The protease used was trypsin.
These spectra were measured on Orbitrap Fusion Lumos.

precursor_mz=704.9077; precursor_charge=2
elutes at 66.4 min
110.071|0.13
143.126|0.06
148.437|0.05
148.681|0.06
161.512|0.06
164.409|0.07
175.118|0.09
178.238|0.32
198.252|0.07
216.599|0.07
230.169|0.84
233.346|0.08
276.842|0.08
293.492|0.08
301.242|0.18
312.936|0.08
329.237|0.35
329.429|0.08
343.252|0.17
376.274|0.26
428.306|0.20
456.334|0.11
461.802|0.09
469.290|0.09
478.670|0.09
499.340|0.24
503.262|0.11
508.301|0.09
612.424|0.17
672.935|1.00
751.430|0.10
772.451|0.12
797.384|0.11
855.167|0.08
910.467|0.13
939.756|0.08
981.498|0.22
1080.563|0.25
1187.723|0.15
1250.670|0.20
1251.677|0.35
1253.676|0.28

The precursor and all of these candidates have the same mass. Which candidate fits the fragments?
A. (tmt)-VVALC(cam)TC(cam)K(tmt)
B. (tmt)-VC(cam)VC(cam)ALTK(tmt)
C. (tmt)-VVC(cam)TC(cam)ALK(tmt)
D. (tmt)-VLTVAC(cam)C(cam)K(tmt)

A.

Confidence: firm
Peak labels:
230.169: intact tag
329.237: b1+
376.274: y1+
1080.563: y7+
499.340: b3+
981.498: y6+
428.306: b2+
301.242: a1+
612.424: b4+
910.467: y5+
772.451: b5+
797.384: y4+